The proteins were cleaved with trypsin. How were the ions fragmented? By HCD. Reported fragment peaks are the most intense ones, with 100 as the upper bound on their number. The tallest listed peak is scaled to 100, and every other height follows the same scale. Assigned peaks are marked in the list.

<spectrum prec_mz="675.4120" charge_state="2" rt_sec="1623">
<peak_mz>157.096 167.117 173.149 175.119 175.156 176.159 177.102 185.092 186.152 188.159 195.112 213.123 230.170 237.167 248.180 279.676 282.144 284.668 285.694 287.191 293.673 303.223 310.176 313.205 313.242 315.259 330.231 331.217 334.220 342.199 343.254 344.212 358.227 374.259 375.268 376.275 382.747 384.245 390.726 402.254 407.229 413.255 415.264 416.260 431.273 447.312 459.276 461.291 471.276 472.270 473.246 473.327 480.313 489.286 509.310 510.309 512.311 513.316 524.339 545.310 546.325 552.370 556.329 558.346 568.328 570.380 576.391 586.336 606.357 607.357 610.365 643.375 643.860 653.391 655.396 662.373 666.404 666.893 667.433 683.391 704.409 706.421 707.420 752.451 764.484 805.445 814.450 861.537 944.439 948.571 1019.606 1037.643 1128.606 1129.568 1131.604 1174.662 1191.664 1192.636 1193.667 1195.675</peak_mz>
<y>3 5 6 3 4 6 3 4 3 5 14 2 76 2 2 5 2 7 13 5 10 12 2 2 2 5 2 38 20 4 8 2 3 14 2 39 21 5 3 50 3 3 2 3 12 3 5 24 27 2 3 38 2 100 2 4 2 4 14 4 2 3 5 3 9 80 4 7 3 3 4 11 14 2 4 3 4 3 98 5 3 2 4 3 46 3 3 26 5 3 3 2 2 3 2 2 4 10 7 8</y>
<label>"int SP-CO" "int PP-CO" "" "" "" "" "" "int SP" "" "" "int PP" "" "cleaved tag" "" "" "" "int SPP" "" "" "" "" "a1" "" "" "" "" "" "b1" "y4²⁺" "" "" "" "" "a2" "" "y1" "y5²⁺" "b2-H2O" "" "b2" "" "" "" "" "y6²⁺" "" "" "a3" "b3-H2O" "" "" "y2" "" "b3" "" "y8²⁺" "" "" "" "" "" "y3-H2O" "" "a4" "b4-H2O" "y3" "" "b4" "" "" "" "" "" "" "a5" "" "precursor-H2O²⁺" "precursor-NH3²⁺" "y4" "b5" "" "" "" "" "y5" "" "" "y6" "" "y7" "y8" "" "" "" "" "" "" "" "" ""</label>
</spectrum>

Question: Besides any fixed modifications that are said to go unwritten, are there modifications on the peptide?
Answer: Yes. To report: a TMT 6/10/11-plex tag on the N-terminus and a TMT 6/10/11-plex tag on K9.

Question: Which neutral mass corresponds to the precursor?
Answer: 1348.809 Da, obtained as 2 × (m/z − 1.00728).

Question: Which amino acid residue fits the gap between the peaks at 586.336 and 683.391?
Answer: Here the gap is 97.055, a match for proline (P) with its residue mass of 97.053.

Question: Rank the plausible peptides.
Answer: (+229.16)-TASPPPPPK(+229.16)
Chance of being right: 99%
Lower-ranked matches: none in contention

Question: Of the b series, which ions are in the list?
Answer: b1, b2, b3, b4 and b5.

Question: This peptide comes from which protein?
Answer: Serine/arginine repetitive matrix protein 1 (SRRM1, Q8IYB3, Homo sapiens), residues 614 to 622 (not unique: other genes encoding it, 1).